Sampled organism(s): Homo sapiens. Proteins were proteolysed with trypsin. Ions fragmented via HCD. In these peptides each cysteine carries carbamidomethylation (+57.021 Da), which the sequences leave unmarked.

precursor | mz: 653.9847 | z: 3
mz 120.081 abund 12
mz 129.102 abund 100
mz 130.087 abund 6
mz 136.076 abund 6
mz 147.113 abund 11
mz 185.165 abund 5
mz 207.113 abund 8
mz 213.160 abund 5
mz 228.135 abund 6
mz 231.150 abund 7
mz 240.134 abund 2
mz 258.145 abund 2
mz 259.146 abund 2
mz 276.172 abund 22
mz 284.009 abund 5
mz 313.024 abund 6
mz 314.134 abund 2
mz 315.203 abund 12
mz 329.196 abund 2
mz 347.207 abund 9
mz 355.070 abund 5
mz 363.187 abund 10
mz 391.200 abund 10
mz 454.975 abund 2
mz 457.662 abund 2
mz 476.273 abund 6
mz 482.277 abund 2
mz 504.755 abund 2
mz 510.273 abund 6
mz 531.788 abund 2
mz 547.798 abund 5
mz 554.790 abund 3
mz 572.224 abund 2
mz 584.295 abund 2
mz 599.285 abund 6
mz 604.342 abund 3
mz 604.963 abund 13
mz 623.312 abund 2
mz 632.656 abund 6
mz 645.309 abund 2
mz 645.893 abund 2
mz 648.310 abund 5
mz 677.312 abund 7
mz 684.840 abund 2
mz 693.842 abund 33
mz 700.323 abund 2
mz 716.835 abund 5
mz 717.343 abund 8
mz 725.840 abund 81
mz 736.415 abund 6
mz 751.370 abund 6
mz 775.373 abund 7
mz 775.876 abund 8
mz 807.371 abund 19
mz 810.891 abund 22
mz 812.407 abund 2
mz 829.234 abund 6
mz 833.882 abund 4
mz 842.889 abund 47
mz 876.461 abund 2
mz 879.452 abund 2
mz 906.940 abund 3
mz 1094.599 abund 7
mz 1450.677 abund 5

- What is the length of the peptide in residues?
  Residues: 16.

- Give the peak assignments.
  129.102: y1-H2O | 725.840: y12++ | 842.889: b14++ | 693.842: y12-CH4SO++ | 276.172: b2 | 807.371: y13++ | 604.963: y15+++ | 120.081: imm(F) | 147.113: y1 | 363.187: y3 | 347.207: b3 | 775.876: y13-CH4SO++ isotope | 775.373: y13-CH4SO++ | 677.312: y11++ | 136.076: imm(Y) | 510.273: b4 | 751.370: y6 | 476.273: y4 | 130.087: y1-NH3 | 1450.677: y12 | 716.835: y12-H2O++ | 648.310: prec-NH3+++ | 833.882: b14-H2O++ | 906.940: y15++ | 504.755: y8++ | 329.196: b3-H2O | 572.224: internal PSEEE | 259.146: b2-NH3 | 623.312: y5 | 314.134: internal PSE | 482.277: a4 | 879.452: y7 | 258.145: y2-H2O

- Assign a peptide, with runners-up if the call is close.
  {"FKAYPSEEEKQM(+15.99)LSEK": "99%"}